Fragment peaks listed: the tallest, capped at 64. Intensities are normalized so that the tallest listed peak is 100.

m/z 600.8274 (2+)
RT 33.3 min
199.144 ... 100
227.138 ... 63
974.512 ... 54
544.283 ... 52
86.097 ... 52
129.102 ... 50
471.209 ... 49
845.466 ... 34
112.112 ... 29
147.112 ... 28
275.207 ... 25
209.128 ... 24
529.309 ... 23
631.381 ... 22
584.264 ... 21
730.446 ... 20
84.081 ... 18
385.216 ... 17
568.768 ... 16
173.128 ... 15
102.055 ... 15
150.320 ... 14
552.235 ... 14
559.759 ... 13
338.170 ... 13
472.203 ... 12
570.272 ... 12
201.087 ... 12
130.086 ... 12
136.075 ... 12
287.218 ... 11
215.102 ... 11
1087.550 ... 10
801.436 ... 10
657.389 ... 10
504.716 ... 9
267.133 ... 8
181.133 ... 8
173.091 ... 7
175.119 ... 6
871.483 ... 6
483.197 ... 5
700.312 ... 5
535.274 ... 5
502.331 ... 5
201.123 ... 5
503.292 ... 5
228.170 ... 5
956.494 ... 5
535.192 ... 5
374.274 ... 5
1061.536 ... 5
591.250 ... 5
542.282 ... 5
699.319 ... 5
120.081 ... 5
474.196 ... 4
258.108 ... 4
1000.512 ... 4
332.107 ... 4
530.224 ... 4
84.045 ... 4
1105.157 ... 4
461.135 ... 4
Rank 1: (+26)-LSEDVEQVKK
Chance of being right: 0.25
Lower-ranked matches: none
Neutral mass: 1199.640 Da
Peak labels: 199.144 (a2+); 227.138 (b2+); 974.512 (y8+); 86.097 (imm. L/I); 129.102 (y1-H2O+); 471.209 (b4+); 845.466 (y7+); 112.112 (a1+); 147.112 (y1+); 275.207 (y2+); 209.128 (b2-H2O+); 631.381 (y5+); 730.446 (y6+); 84.081 (imm. K-NH3); 102.055 (imm. E); 338.170 (b3-H2O+); 472.203 (internal-DVEQ); 570.272 (b5+); 130.086 (y1-NH3+); 215.102 (internal-DV); 502.331 (y4+); 228.170 (internal-VK); 956.494 (y8-H2O+); 374.274 (y3+); 1061.536 (y9+); 542.282 (a5+); 699.319 (b6+); 258.108 (internal-EQ); 332.107 (internal-SED); 84.045 (imm. E-H2O)

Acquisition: Species sampled: Mus musculus. The enzyme used for digestion was trypsin. The measurements used Q Exactive as the mass spectrometer and HCD for fragmentation.